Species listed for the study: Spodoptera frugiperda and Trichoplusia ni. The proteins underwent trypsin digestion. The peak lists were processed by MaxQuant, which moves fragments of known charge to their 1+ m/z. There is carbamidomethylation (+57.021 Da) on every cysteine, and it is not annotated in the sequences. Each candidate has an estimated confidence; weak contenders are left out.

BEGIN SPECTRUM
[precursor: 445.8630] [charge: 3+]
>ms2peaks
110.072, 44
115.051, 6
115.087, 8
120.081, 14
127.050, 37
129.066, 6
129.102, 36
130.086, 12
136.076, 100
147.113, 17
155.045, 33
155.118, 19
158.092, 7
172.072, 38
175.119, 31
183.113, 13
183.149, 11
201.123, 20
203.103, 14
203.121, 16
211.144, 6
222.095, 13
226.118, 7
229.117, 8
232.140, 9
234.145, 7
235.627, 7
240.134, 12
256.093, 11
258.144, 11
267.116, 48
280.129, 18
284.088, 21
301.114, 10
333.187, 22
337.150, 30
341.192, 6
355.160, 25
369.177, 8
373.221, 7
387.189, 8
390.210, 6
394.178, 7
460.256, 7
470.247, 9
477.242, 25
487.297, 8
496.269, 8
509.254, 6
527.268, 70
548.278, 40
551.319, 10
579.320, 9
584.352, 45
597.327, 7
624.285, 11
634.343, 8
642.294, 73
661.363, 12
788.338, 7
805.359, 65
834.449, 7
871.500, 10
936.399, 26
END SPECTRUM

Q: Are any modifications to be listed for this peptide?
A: Yes. Reportable: deamidation on N7.

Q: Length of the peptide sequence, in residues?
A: 12 residues in total.

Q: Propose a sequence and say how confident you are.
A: GNEVMYN(+0.98)GHTGR - almost certain

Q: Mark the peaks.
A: 110.07 imm H, 136.08 imm Y, 155.05 b2-NH3, 158.09 y1-NH3, 172.07 b2, 175.12 y1, 201.12 int(EV-CO), 229.12 int(EV), 232.14 y2, 235.63 y4 2+, 284.09 b3-NH3, 301.11 b3, 333.19 y3, 394.18 y7-H2O 2+, 470.25 y4, 509.25 y5-H2O, 527.27 y5, 624.29 y6-H2O, 642.29 y6, 788.34 y7-NH3, 805.36 y7, 936.40 y8

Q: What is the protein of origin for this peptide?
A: DNA-directed RNA polymerase subunit beta (LOC118273727, A0A2H1WJP6, Spodoptera frugiperda), residues 1025 to 1036 (shared; other genes: 1).